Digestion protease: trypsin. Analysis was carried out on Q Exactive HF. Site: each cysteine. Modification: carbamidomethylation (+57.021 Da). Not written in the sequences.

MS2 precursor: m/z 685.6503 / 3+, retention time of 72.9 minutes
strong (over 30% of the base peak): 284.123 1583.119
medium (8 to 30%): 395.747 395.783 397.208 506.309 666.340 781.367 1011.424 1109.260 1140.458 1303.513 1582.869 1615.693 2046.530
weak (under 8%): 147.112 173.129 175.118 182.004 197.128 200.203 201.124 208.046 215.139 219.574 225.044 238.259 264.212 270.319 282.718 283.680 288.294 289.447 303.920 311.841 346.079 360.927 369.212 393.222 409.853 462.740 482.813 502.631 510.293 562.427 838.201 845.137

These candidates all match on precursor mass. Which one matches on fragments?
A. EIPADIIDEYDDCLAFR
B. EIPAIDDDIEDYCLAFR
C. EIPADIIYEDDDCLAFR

Best fit: C

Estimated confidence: 99%
Matched peaks:
y1+: 175.12
a2+: 215.14
y3+: 393.22
y4+: 506.31
y5+: 666.34
y6+: 781.37
y8+: 1011.42
y9+: 1140.46
y10+: 1303.51